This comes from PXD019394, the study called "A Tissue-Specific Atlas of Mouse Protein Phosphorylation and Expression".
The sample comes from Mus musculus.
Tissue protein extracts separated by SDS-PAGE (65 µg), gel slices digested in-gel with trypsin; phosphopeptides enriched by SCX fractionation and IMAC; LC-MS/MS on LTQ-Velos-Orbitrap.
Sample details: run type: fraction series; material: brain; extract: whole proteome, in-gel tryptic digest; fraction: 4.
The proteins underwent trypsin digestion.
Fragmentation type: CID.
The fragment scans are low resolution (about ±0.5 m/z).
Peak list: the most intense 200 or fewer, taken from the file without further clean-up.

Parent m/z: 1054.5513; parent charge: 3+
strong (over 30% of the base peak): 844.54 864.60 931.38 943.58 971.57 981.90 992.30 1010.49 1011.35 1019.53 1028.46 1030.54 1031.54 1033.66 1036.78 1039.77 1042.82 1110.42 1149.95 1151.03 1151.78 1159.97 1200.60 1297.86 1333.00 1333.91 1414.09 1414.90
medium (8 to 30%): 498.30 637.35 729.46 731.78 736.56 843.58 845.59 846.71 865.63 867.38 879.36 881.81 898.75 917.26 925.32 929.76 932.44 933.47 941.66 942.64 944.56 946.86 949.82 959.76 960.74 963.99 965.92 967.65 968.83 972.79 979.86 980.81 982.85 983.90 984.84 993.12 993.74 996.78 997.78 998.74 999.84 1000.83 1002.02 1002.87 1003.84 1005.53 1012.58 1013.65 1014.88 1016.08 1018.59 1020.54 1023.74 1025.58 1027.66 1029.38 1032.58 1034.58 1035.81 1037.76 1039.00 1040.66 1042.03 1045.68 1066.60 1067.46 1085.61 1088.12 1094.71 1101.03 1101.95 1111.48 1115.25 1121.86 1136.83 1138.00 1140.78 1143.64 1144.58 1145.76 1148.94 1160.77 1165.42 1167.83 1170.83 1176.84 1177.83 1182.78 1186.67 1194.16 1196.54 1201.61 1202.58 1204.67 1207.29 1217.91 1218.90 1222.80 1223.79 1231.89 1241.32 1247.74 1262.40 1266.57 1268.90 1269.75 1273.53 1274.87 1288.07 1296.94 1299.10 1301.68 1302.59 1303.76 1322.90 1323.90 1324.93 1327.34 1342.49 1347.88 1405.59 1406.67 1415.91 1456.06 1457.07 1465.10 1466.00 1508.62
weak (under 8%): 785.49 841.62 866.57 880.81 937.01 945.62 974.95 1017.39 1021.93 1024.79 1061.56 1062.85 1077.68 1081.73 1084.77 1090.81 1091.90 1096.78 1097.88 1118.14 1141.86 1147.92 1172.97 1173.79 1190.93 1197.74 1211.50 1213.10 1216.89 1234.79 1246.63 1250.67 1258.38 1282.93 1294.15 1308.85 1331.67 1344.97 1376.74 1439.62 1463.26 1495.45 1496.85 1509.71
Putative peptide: KVPEPEAIPPNILSYLVTGISVN[Deamidated]C[Carbamidomethyl]AYTSK
Probability: 95%
Modified residues: deamidation on N23 and carbamidomethylation on C24 | Chemical formula: C143H229N33O45S | Monoisotopic mass: 3160.6366 Da | Precursor error: -1.4 ppm | Intensity explained: 28% | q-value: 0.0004 | Taxon: Mus musculus | Order taken from the database: K1-I8, P9-L16, C24-A25, S28-K29
What each peak is: 498.30 = y4 | 729.46 = y6 | 844.54 = y7 | 845.59 = y7 M+1 | 864.60 = b8 | 865.63 = b8 M+1 | 881.81 = b16 2+ | 931.38 = b17 2+ | 943.58 = y8 | 944.56 = y8 M+1 | 981.90 = b18 2+ | 1010.49 = b19 2+ | 1030.54 = y9 | 1031.54 = y9 M+1 | 1110.42 = b21 2+ | 1143.64 = y10 | 1144.58 = y10 M+1 | 1149.95 = y21 2+ | 1159.97 = b22 2+ | 1200.60 = y11 | 1201.61 = y11 M+1 | 1301.68 = y12 | 1302.59 = y12 M+1 | 1333.00 = b25 2+ | 1414.09 = b26 2+ | 1465.10 = b27 2+